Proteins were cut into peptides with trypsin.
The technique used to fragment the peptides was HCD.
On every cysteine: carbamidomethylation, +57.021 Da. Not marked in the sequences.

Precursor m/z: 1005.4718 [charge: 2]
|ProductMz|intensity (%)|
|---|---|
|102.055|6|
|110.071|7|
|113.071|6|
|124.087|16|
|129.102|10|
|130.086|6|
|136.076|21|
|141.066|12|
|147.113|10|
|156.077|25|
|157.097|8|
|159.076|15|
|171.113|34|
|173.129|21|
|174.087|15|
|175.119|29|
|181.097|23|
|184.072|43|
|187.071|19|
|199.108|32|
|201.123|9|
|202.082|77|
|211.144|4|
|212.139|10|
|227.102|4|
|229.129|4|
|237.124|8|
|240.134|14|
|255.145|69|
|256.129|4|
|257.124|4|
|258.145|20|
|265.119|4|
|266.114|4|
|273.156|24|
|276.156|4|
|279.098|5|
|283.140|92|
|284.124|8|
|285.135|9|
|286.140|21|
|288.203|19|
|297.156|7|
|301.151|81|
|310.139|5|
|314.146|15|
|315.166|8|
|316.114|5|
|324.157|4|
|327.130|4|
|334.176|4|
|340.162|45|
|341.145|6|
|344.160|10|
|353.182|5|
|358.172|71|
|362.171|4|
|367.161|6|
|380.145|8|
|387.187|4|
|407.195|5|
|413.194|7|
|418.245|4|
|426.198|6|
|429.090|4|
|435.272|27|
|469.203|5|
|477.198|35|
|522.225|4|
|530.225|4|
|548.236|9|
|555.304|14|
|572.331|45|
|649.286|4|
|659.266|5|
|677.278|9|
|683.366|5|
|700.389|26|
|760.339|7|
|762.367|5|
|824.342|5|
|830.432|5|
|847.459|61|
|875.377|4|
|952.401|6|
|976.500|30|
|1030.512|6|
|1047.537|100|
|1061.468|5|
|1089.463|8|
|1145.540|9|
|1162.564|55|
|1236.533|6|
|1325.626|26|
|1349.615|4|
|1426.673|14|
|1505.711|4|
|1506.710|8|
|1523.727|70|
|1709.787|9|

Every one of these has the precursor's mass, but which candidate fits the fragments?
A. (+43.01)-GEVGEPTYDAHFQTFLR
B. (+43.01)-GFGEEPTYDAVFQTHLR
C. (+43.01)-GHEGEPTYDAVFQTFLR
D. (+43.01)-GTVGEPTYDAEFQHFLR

(+43.01)-GTVGEPTYDAEFQHFLR, listed as D.

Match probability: 0.99
Interpreted peaks: 102.06 is imm. E, 110.07 is imm. H, 129.10 is VG-28 internal, 136.08 is imm. Y, 157.10 is VG internal, 159.08 is GE-28 internal, 171.11 is PT-28 internal, 173.13 is TV-28 internal, 174.09 is a2, 175.12 is y1, 181.10 is PT-18 internal, 184.07 is b2-18, 187.07 is GE internal, 199.11 is PT internal, 201.12 is TV internal, 202.08 is b2, 227.10 is EP internal, 237.12 is TY-28 internal, 240.13 is TVG-18 internal, 258.15 is TVG internal, 265.12 is TY internal, 266.11 is GEP-18 internal, 273.16 is a3, 279.10 is YD internal, 283.14 is b3-18, 284.12 is GEP internal, 285.14 is HF internal, 286.14 is VGE internal, 288.20 is y2, 301.15 is b3, 316.11 is DAE internal, 340.16 is b4-18, 344.16 is PTY-18 internal, 358.17 is b4, 362.17 is PTY internal, 380.15 is TYD internal, 387.19 is TVGE internal, 413.19 is FQH internal, 418.25 is y3-17, 435.27 is y3, 469.20 is b5-18, 477.20 is PTYD internal, 548.24 is PTYDA internal, 555.30 is y4-17, 572.33 is y4, 677.28 is PTYDAE internal, 683.37 is y5-17, 700.39 is y5, 762.37 is y12^2, 830.43 is y6-17, 847.46 is y6, 976.50 is y7, 1030.51 is y8-17, 1047.54 is y8, 1145.54 is y9-17, 1162.56 is y9, 1325.63 is y10, 1426.67 is y11, 1505.71 is y12-18, 1506.71 is y12-17, 1523.73 is y12, 1709.79 is y14